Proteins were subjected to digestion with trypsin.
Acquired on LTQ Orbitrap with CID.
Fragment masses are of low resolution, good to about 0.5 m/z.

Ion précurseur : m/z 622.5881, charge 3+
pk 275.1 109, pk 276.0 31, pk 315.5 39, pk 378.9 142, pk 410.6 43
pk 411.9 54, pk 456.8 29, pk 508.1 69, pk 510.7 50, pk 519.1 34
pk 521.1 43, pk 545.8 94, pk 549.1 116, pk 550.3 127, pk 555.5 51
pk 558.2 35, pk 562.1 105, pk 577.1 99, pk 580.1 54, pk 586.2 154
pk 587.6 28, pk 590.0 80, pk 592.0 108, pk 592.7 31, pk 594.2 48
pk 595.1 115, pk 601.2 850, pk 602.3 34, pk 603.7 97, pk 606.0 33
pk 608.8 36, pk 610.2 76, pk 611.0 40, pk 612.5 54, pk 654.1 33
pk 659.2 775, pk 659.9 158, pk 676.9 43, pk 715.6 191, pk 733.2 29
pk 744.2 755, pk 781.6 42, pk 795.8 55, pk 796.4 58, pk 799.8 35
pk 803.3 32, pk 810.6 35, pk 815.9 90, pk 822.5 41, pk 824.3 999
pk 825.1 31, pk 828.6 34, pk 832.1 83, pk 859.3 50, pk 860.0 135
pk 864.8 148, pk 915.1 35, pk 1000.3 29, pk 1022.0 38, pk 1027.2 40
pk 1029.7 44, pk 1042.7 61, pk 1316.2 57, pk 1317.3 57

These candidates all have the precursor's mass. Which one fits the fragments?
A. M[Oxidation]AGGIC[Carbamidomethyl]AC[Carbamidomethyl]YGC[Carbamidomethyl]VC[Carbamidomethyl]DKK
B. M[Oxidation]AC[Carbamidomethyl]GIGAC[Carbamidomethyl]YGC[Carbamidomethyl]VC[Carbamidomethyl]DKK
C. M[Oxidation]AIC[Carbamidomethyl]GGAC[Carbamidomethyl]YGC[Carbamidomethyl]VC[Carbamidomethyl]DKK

B, sequence M[Oxidation]AC[Carbamidomethyl]GIGAC[Carbamidomethyl]YGC[Carbamidomethyl]VC[Carbamidomethyl]DKK. Ion matches (b and y): 12 for A, 16 for B and 14 for C.

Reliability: very high
Peak identities: 275.1 [y2]; 378.9 [b3]; 549.1 [b5]; 550.3 [y4]; 586.2 [y9-H2O^2]; 595.1 [y9^2]; 606.0 [b6]; 659.2 [y11^2 or b12^2]; 715.6 [y12^2]; 744.2 [y13^2]; 824.3 [y14^2]; 860.0 [y15^2]; 1000.3 [b9]